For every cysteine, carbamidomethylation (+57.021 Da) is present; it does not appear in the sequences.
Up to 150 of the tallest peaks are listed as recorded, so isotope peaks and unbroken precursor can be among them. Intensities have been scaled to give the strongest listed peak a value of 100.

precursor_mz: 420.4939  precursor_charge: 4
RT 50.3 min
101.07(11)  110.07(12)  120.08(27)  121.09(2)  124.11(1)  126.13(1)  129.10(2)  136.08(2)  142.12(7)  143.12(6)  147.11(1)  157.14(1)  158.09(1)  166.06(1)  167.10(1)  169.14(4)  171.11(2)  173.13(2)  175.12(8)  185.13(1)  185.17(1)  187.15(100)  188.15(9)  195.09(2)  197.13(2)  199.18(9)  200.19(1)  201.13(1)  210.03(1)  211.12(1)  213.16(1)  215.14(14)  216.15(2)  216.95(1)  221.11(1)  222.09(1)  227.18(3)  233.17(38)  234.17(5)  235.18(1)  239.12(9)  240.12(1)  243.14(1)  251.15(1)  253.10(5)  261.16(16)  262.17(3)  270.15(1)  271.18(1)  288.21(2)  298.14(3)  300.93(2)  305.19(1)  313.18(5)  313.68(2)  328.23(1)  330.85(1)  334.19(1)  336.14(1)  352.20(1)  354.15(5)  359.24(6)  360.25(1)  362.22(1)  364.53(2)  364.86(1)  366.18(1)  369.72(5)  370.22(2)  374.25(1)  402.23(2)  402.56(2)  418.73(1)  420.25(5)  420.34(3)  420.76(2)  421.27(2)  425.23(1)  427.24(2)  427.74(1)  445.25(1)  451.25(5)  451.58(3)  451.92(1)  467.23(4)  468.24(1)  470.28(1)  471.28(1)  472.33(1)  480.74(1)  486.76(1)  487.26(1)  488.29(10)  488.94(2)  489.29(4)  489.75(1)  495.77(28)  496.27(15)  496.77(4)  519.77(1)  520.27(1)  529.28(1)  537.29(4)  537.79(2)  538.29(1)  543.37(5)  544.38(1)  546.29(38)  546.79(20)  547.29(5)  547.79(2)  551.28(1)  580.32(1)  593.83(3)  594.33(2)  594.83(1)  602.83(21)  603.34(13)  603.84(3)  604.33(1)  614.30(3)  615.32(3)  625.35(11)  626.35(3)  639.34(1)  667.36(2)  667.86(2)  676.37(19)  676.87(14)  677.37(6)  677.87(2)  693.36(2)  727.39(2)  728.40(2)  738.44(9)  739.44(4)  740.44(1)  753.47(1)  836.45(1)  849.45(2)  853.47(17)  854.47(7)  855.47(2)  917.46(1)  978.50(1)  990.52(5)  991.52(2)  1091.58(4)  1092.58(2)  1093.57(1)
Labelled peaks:
y1 +R 175.12
y2 +L 288.21
y3 +A 359.24
y4 +E 488.29
y5 +H 625.35
y5++ 313.18
y6 +L 738.44
y6++ 369.72
y7 +D 853.47
y7++ 427.24
y8 +H 990.52
y8++ 495.77
y8+++ 330.85
y9 +T 1091.58
y9++ 546.29
y9+++ 364.53
y10++ +I 602.83
y10+++ 402.23
y11++ +F 676.37
y11+++ 451.25
y12+++ +I 488.94
b2 +TI 215.14
b3 +I 328.23
y1-NH3 158.09
y2-NH3 271.18
y4-H2O 470.28
y8-H2O++ 486.76
y9-H2O++ 537.29
y10-H2O++ 593.83
y11-H2O++ 667.36
y11-NH3++ 667.86
b2-H2O 197.13
a2 187.15
int(AL-CO) 157.14
int(AL) 185.13
int(II-CO) 199.18
int(TH-CO) 211.12
int(TH-H2O) 221.11
int(II) 227.18
int(IF-CO) 233.17
int(TH) 239.12
int(LH) 251.15
int(HD) 253.10
int(IF) 261.16
int(ITH-H2O) 334.19
int(THD-H2O) 336.14
int(ITH) 352.20
int(THD) 354.15
int(FIT) 362.22
int(HDL) 366.18
int(IIF) 374.25
int(ITHD) 467.23
imm. H 110.07
imm. F 120.08
imm. F isotope 121.09
a2 isotope 188.15
int(II-CO) isotope 200.19
b2 isotope 216.15
int(IF-CO) isotope 234.17
int(IF-CO) 2nd isotope 235.18
int(TH) isotope 240.12
int(IF) isotope 262.17
y5++ isotope 313.68
y3 isotope 360.25
y9+++ isotope 364.86
y6++ isotope 370.22
y10+++ isotope 402.56
y7++ isotope 427.74
y11+++ isotope 451.58
y11+++ 2nd isotope 451.92
y8-H2O++ isotope 487.26
y8++ isotope 496.27
y8++ 2nd isotope 496.77
y9-H2O++ isotope 537.79
y9-H2O++ 2nd isotope 538.29
y9++ isotope 546.79
y9++ 2nd isotope 547.29
y9++ 3rd isotope 547.79
y10-H2O++ isotope 594.33
y10-H2O++ 2nd isotope 594.83
y10++ isotope 603.34
y10++ 2nd isotope 603.84
y10++ 3rd isotope 604.33
y5 isotope 626.35
y11++ isotope 676.87
y11++ 2nd isotope 677.37
y11++ 3rd isotope 677.87
y6 isotope 739.44
y6 2nd isotope 740.44
y7 isotope 854.47
y7 2nd isotope 855.47
y8 isotope 991.52
y9 isotope 1092.58
Best hit: TIIFITHDLHEALR
Assignment confidence: confident
Alternatives: none found
Molecular formula: C77H123N21O21
Monoisotopic mass: 1677.9202 Da
Error: +15.6 ppm
Intensity explained: 85%
Bonds covered: 12 of 13
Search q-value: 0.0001
Protein's organism: Brochothrix thermosphacta

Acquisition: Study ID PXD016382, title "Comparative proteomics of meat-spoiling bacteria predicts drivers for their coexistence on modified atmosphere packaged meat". Sample details: material: bacterial cells; medium: meat simulation medium; time: exponential growth phase. Protease used: trypsin. MS/MS on Q Exactive HF-X, fragmentation by HCD.